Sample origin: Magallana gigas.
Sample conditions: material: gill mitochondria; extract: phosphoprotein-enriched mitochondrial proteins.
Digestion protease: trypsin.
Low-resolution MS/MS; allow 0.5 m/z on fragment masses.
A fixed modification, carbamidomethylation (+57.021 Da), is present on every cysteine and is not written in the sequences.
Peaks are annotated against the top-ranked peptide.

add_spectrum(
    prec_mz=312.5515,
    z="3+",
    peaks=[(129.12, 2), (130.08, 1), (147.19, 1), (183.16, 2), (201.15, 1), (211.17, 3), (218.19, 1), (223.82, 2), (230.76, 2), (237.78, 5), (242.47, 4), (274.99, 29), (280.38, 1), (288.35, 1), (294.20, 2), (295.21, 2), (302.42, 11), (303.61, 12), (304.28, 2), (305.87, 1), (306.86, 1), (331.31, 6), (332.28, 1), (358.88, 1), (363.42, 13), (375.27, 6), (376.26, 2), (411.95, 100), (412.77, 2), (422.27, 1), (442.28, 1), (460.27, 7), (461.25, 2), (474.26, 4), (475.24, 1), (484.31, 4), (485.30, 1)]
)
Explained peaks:
y4	484.31
y6^2	363.42
y7^2	411.95
b2	211.17
a2	183.16
y7^3 or b5^2	274.99
y4 13C	485.30
Top hit: LPLKPVLR (0.99)
Modified residues: none
Calculated monoisotopic mass: 934.6328 Da
Mass error: -0.1 ppm
Neutral mass: 934.633 Da
Order taken from the database: L3-K4, P5-R8